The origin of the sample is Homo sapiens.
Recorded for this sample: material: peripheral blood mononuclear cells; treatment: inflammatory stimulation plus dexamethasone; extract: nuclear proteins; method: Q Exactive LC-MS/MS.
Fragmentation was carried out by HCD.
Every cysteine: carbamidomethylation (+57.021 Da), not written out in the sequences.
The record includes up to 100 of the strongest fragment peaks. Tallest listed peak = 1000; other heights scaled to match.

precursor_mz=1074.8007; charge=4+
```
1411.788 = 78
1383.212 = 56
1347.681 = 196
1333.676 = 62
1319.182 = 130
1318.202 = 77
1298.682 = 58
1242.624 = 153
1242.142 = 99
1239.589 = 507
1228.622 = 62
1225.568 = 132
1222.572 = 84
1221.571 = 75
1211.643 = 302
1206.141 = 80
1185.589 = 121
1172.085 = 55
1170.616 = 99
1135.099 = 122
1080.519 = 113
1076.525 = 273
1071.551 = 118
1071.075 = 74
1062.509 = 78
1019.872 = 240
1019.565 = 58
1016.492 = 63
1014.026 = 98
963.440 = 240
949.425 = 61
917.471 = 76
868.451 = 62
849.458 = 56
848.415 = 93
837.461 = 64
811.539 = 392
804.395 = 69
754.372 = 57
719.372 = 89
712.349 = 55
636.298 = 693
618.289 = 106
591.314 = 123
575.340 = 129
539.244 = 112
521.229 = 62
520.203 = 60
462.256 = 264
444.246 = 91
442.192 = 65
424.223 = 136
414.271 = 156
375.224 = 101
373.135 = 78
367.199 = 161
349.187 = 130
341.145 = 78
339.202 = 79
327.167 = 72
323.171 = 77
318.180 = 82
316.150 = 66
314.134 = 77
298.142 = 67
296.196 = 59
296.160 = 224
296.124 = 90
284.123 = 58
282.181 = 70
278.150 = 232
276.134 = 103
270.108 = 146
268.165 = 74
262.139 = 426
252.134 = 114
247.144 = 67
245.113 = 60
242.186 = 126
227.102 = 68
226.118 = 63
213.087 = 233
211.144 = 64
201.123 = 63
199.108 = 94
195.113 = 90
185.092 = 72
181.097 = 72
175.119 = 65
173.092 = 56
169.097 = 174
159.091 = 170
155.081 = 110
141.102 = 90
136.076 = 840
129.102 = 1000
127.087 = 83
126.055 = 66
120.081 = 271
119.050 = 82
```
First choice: KSDLFQEDLYPPTAGPDPALTAEEWLGGRDAGPLLISLKD (high, 90%)
Theoretical neutral mass: 4295.1638 Da | Explained intensity: 45% | Cleavages seen: 14 of 39 | From protein: Coronin-1A (CORO1A, P31146) | Protein positions: 355-394 | Precursor neutral mass: 4295.174 Da | Order not shown by the fragments: K1-L4, P11-D17, P18-L20, T21-L26, G27-L35, K39-D40
Fragment ions:
- 120.081: Imm-F
- 136.076: Imm-Y
- 159.091: Imm-W
- 199.108: b(2)-NH3+
- 226.118: internal AGP
- 245.113: y(2)-NH3+
- 262.139: y(2)+
- 268.165: internal GPL
- 270.108: internal GPD
- 282.181: internal PAL
- 284.123: internal DPA
- 296.160: b(5)++
- 298.142: internal SDL-H2O
- 314.134: b(3)-NH3+
- 316.150: internal SDL
- 327.167: internal PTAG
- 339.202: internal AGPL
- 341.145: internal AGPD
- 367.199: internal PPTA
- 373.135: internal QED
- 375.224: y(3)+
- 444.246: b(4)+
- 462.256: y(4)+
- 520.203: internal FQED
- 539.244: internal PTAGPD
- 575.340: y(5)+
- 591.314: b(5)+
- 719.372: b(6)+
- 848.415: b(7)+
- 963.440: b(8)+
- 1019.872: y(30)+++
- 1071.075: y(20)++
- 1076.525: b(9)+
- 1211.643: y(23)++
- 1221.571: b(10)-H2O+
- 1222.572: b(10)-NH3+
- 1239.589: b(10)+
- 1411.788: y(14)+